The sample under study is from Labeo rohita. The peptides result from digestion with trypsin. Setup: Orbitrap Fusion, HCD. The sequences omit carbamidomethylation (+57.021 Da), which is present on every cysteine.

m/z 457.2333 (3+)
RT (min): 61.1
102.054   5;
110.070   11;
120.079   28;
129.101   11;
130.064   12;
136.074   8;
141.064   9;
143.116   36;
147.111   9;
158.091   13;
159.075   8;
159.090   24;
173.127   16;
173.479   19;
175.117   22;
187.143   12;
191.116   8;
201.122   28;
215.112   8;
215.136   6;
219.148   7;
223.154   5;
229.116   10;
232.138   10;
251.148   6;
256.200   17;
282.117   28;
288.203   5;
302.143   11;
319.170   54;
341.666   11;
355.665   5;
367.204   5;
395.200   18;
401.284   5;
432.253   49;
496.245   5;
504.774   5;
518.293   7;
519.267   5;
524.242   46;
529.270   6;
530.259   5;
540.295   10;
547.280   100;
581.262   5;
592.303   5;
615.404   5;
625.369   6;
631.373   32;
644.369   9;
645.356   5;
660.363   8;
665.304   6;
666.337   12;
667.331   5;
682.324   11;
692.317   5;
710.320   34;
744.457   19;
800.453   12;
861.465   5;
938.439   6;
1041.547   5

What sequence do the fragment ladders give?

Precursor at m/z 457.2333 and 3+, hence neutral mass 1368.678 Da.

Series: y; read from: C-terminus; start: water plus a proton (19.018):
y1 175.117: +156.099 = R
y2 232.138: +57.021 = G
y3 319.170: +87.032 = S
y4 432.253: +113.083 = L/I
y5 547.280: +115.027 = D
y6 660.363: +113.083 = L/I
Gap from the last y ion to MH+: 709.32 = an open gap

The b ladder begins at 1.007 (a proton) and is read from the N-terminus:
b 282.117: +281.110 = an open gap
b 395.200: +113.083 = L/I
b 524.242: +129.042 = E
b 710.320: +186.078 = W

The steps fix [281.110]LEWLDLSGR, where a mass stands for residues that they leave open. Any L could be I.

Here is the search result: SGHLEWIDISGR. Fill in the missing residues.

- SGH: calculated 281.112, observed 281.110
Its calculated mass is 1368.679 Da, and the precursor gives 1368.678.

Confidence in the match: 99%
Assigned peaks:
y1: 175.117
y2: 232.138
y3: 319.170
y4: 432.253
y5: 547.280
y6: 660.363
b3: 282.117
b4: 395.200
b5: 524.242
b6: 710.320
b6²⁺: 355.665
y1-NH3: 158.091
y2-NH3: 215.112
y3-NH3: 302.143
y5-H2O: 529.270
a4: 367.204
a5: 496.245
a6: 682.324
int. IS-CO: 173.127
int. IS: 201.122
int. HL-CO: 223.154
int. ID: 229.116
int. HL: 251.148
E immonium: 102.054
H immonium: 110.070
W immonium: 159.090